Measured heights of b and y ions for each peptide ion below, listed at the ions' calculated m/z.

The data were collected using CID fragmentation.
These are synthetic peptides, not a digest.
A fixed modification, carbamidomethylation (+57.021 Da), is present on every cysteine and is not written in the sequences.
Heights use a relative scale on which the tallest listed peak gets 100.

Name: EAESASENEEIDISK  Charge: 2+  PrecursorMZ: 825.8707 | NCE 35
234.1448(4) "y(2)"
330.1296(3) "b(3)"
347.2289(7) "y(3)"
417.1616(2) "b(4)"
417.2162(2) "y(7)++"
462.2558(40) "y(4)"
474.2376(1) "y(8)++"
488.1987(9) "b(5)"
575.2308(20) "b(6)"
575.3399(20) "y(5)"
582.2750(1) "y(10)++"
617.7935(2) "y(11)++"
661.3095(8) "y(12)++"
704.2733(23) "b(7)"
704.3825(23) "y(6)"
725.8308(17) "y(13)++"
761.3494(7) "y(14)++"
818.3163(1) "b(8)"
833.4251(7) "y(7)"
947.3589(42) "b(9)"
947.4680(42) "y(8)"
1076.4015(31) "b(10)"
1076.5106(31) "y(9)"
1163.5426(100) "y(10)"
1189.4855(18) "b(11)"
1234.5797(15) "y(11)"
1304.5125(7) "b(12)"
1321.6118(24) "y(12)"
1417.5966(18) "b(13)"
1450.6544(2) "y(13)"
1504.6285(3) "b(14)"
1521.6915(1) "y(14)"

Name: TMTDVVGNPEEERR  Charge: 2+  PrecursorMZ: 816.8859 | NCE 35
233.0954(1) "b(2)"
331.2201(12) "y(2)"
334.1431(1) "b(3)"
449.1701(3) "b(4)"
460.2627(8) "y(3)"
465.2254(2) "y(7)++"
493.7361(6) "y(8)++"
543.2703(10) "y(9)++"
548.2385(2) "b(5)"
589.3052(12) "y(4)"
592.8046(100) "y(10)++"
647.3069(3) "b(6)"
650.3180(6) "y(11)++"
700.8419(8) "y(12)++"
704.3284(4) "b(7)"
718.3478(3) "y(5)"
729.8301(3) "b(13)++"
766.3621(4) "y(13)++"
915.4241(1) "b(9)"
929.4435(4) "y(7)"
986.4650(8) "y(8)"
1044.4667(2) "b(10)"
1085.5334(4) "y(9)"
1173.5093(1) "b(11)"
1184.6018(1) "y(10)"
1299.6288(1) "y(11)"
1302.5519(3) "b(12)"
1458.6530(7) "b(13)"

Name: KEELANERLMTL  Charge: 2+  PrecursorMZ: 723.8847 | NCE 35
233.1496(6) "y(2)"
258.1448(6) "b(2)"
343.1794(1) "b(6)++"
364.1901(4) "y(3)"
387.1874(4) "b(3)"
474.2526(2) "y(8)++"
477.2741(5) "y(4)"
485.7513(6) "b(8)++"
500.2715(10) "b(4)"
530.7946(1) "y(9)++"
542.2933(11) "b(9)++"
571.3086(13) "b(5)"
595.3159(2) "y(10)++"
607.8135(71) "b(10)++"
633.3752(26) "y(5)"
658.3373(100) "b(11)++"
659.8372(9) "y(11)++"
685.3515(5) "b(6)"
762.4178(14) "y(6)"
814.3941(9) "b(7)"
876.4608(50) "y(7)"
947.4979(67) "y(8)"
970.4952(8) "b(8)"
1060.5819(36) "y(9)"
1083.5793(10) "b(9)"
1189.6245(47) "y(10)"
1214.6198(11) "b(10)"
1315.6675(1) "b(11)"
1318.6671(52) "y(11)"

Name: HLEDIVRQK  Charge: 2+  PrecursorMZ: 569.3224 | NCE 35
248.1135(1) "b(4)++"
251.1503(67) "b(2)"
265.6741(1) "y(4)++"
275.1714(3) "y(2)"
322.2161(1) "y(5)++"
379.7296(2) "y(6)++"
380.1928(6) "b(3)"
431.2725(12) "y(3)"
432.2403(7) "b(7)++"
444.2509(1) "y(7)++"
495.2198(30) "b(4)"
496.2696(29) "b(8)++"
500.7929(30) "y(8)++"
530.3409(15) "y(4)"
608.3038(9) "b(5)"
643.4250(33) "y(5)"
707.3723(11) "b(6)"
758.4519(27) "y(6)"
863.4734(8) "b(7)"
887.4945(100) "y(7)"
991.5320(5) "b(8)"
1000.5786(21) "y(8)"

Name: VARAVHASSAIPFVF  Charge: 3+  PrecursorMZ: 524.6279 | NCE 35
166.0863(7) "y(1)"
171.1128(1) "b(2)"
249.1634(1) "b(5)++"
265.1547(2) "y(2)"
317.6928(1) "b(6)++"
327.2139(1) "b(3)"
353.2114(1) "b(7)++"
396.7274(2) "b(8)++"
398.2510(1) "b(4)"
412.2231(1) "y(3)"
440.2434(2) "b(9)++"
475.7620(7) "b(10)++"
497.3195(1) "b(5)"
509.2758(16) "y(4)"
532.3040(16) "b(11)++"
538.2822(1) "y(10)++"
580.8304(1) "b(12)++"
622.3599(1) "y(5)"
623.3350(1) "y(12)++"
634.3784(1) "b(6)"
654.3646(26) "b(13)++"
703.8988(100) "b(14)++"
780.4291(1) "y(7)"
792.4475(1) "b(8)"
867.4611(1) "y(8)"
938.4982(1) "y(9)"
950.5167(1) "b(10)"
1063.6007(1) "b(11)"

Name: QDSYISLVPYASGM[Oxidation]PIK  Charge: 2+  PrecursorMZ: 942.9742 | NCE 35
331.1248(1) "b(3)"
357.2496(1) "y(3)"
490.2495(1) "y(9)++"
494.1881(1) "b(4)"
504.2850(1) "y(4)"
539.7837(1) "y(10)++"
561.3065(2) "y(5)"
596.3257(1) "y(11)++"
607.2722(4) "b(5)"
648.3385(4) "y(6)"
694.3043(2) "b(6)"
696.3838(1) "y(13)++"
719.3756(2) "y(7)"
807.3883(6) "b(7)"
821.4315(1) "y(15)++"
882.4390(1) "y(8)"
906.4567(24) "b(8)"
979.4918(100) "y(9)"
1003.5095(1) "b(9)"
1078.5602(26) "y(10)"
1166.5729(1) "b(10)"
1191.6442(6) "y(11)"
1237.6100(2) "b(11)"
1278.6763(18) "y(12)"
1324.6420(1) "b(12)"
1381.6635(1) "b(13)"
1391.7603(4) "y(13)"
1528.6989(2) "b(14)"
1554.8236(1) "y(14)"
1625.7516(1) "b(15)"
1641.8557(1) "y(15)"
1738.8357(1) "b(16)"

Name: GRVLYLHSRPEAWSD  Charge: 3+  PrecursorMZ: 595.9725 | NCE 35
214.1299(1) "b(2)"
221.0768(9) "y(2)"
295.1765(1) "b(5)++"
313.1983(1) "b(3)"
351.7185(1) "b(6)++"
407.1561(3) "y(3)"
420.2480(6) "b(7)++"
426.2823(1) "b(4)"
430.6985(1) "y(7)++"
463.7640(3) "b(8)++"
474.2145(1) "y(8)++"
478.1932(2) "y(4)"
541.8145(14) "b(9)++"
542.7440(13) "y(9)++"
590.3409(2) "b(10)++"
607.2358(1) "y(5)"
654.8622(10) "b(11)++"
690.3807(31) "b(12)++"
702.4297(7) "b(6)"
704.2886(4) "y(6)"
737.3597(1) "y(12)++"
783.4204(100) "b(13)++"
786.8939(2) "y(13)++"
826.9364(18) "b(14)++"
839.4886(1) "b(7)"
860.3897(1) "y(7)"
926.5207(1) "b(8)"
947.4218(4) "y(8)"
1082.6218(1) "b(9)"
1084.4806(1) "y(9)"
1379.7543(1) "b(12)"

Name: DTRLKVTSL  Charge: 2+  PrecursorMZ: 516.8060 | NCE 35
217.0819(1) "b(2)"
219.1339(5) "y(2)"
274.1761(1) "y(5)++"
307.6847(1) "b(5)++"
320.1816(2) "y(3)"
357.2189(1) "b(6)++"
373.1830(1) "b(3)"
407.7427(5) "b(7)++"
408.7687(1) "y(7)++"
419.2500(2) "y(4)"
451.2587(10) "b(8)++"
459.2926(100) "y(8)++"
486.2671(4) "b(4)"
547.3450(1) "y(5)"
614.3621(5) "b(5)"
660.4291(1) "y(6)"
713.4304(6) "b(6)"
814.4781(4) "b(7)"
816.5302(1) "y(7)"
901.5101(2) "b(8)"
917.5778(1) "y(8)"

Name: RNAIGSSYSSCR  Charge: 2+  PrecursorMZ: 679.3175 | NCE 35
271.1513(9) "b(2)"
300.1666(3) "b(6)++"
335.1496(11) "y(2)"
342.1884(11) "b(3)"
380.1581(2) "y(6)++"
422.1816(7) "y(3)"
423.6742(3) "y(7)++"
425.2143(1) "b(8)++"
452.1849(3) "y(8)++"
455.2725(29) "b(4)"
468.7303(5) "b(9)++"
509.2137(17) "y(4)"
512.2463(14) "b(10)++"
512.2939(14) "b(5)"
544.2455(1) "y(10)++"
592.2617(1) "b(11)++"
599.3260(16) "b(6)"
601.2670(4) "y(11)++"
672.2770(27) "y(5)"
686.3580(14) "b(7)"
759.3090(11) "y(6)"
846.3411(15) "y(7)"
849.4213(45) "b(8)"
903.3625(55) "y(8)"
936.4534(33) "b(9)"
1016.4466(25) "y(9)"
1023.4854(26) "b(10)"
1087.4836(43) "y(10)"
1183.5160(38) "b(11)"
1201.5266(100) "y(11)"